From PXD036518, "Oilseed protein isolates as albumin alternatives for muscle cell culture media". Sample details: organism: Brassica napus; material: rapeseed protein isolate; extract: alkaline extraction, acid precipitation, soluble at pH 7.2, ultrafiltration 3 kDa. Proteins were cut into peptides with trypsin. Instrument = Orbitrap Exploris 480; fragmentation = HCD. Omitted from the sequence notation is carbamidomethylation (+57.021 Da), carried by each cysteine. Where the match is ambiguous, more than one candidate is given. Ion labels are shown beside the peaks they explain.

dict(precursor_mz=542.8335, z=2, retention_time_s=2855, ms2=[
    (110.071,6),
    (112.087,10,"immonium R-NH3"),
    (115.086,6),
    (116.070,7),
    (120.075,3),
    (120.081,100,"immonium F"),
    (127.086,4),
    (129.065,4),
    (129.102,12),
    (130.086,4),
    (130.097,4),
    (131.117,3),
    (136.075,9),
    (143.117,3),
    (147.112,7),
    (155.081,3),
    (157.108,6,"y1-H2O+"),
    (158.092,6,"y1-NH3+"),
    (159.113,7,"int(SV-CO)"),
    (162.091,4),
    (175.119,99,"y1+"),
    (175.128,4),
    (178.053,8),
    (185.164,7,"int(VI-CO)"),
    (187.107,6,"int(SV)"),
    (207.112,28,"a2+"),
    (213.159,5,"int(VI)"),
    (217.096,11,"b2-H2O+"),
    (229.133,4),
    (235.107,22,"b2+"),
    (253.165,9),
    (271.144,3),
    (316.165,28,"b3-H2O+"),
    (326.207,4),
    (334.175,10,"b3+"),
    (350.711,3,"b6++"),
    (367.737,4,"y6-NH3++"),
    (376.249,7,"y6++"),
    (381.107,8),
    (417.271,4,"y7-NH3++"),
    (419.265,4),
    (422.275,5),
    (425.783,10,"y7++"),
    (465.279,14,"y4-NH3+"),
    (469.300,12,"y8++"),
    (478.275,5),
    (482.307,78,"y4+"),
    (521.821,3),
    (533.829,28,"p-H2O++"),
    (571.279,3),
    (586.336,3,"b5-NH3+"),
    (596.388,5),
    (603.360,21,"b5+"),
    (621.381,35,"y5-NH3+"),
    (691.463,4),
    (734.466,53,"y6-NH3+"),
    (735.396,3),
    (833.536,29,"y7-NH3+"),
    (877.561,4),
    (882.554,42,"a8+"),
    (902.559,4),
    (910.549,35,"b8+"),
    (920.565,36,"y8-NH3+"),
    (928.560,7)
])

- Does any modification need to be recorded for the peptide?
  None.

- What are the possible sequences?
  1) FSVIRPPLR, probability 0.99

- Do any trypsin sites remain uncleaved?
  There are none.

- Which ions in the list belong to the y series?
  y1, y4, y6, y7 and y8.

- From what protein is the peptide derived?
  Cruciferin BnC1 (BnC1, P33523, Brassica napus), residues 282 to 290 (shared; other genes: 8).